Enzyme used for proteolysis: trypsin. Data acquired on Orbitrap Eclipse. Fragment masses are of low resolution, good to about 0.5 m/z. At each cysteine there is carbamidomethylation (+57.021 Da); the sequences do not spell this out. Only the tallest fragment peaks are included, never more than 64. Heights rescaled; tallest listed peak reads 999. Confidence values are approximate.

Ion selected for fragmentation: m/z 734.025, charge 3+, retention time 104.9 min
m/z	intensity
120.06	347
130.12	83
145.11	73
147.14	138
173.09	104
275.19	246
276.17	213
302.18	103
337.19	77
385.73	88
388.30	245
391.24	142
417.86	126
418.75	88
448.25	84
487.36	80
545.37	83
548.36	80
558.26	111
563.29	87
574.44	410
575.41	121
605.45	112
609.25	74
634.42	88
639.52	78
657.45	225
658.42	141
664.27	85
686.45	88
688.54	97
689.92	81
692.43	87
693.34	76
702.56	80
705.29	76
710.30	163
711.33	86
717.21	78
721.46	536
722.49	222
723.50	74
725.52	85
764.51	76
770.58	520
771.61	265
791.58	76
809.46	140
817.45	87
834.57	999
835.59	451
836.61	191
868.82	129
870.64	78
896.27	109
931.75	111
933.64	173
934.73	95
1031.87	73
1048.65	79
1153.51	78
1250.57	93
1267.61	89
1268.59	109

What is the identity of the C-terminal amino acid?
It is lysine (K).

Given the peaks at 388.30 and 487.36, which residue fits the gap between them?
The separation is 99.06, consistent with valine (V) at residue mass 99.07.

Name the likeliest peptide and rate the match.
  ATFQDFVDDNNVLM[Oxidation]SVLGAK [confident]

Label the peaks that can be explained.
imm. F 120.06
y(1)-NH3 130.12
a(2) 145.11
y(1) 147.14
b(2) 173.09
y(3) 275.19
b(3)-H2O 302.18
y(4) 388.30
y(8)^2 417.86
b(4) 448.25
y(5) 487.36
b(5)-H2O 545.37
b(5) 563.29
y(6) 574.44
y(6)+i 575.41
b(11)^2 634.42
b(6)-H2O 692.43
b(6) 710.30
b(6)+i 711.33
y(7) 721.46
y(7)+i 722.49
b(7)-H2O 791.58
b(7) 809.46
y(8) 834.57
y(8)+i 835.59
y(9) 933.64
y(9)+i 934.73
b(10) 1153.51
b(11)-NH3 1250.57
b(11) 1267.61

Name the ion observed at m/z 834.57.
Peak at m/z 834.57, assigned y(8): the last 8 residues (LMSVLGAK), charge 1+.